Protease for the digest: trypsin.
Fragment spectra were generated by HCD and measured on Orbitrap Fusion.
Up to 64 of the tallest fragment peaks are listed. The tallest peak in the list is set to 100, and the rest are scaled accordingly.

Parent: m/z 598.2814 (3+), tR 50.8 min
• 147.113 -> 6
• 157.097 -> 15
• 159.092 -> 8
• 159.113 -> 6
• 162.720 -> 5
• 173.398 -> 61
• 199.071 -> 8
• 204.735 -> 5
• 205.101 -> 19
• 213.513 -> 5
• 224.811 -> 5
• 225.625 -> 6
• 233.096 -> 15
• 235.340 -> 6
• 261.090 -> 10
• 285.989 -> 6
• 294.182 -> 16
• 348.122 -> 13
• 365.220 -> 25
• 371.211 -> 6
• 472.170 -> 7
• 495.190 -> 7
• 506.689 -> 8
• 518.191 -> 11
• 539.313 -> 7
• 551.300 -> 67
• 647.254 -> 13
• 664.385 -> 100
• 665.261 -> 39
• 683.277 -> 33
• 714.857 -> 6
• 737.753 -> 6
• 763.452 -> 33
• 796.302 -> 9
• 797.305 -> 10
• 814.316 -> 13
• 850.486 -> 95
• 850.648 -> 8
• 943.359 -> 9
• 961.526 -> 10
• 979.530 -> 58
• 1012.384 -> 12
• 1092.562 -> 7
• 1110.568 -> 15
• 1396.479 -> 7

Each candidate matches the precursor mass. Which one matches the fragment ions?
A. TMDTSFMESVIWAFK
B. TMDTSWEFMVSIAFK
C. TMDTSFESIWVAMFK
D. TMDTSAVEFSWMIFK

A, TMDTSFMESVIWAFK. Ion types: b and y; matched: 14 for A, 5 for B, 6 for C and 4 for D.

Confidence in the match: 0.99
Fragment matches: y1 = 147.11 | immonium W = 159.09 | a2 = 205.10 | b2 = 233.10 | ME internal = 261.09 | y2 = 294.18 | b3 = 348.12 | y3 = 365.22 | IWA internal = 371.21 | SFME internal = 495.19 | b5-H2O = 518.19 | y4 = 551.30 | y5 = 664.39 | b6-H2O = 665.26 | b6 = 683.28 | y12-NH3++ = 714.86 | y6 = 763.45 | b7-H2O = 796.30 | b7 = 814.32 | y7 = 850.49 | b8 = 943.36 | y8-H2O = 961.53 | y8 = 979.53 | b9-H2O = 1012.38 | y9-H2O = 1092.56 | y9 = 1110.57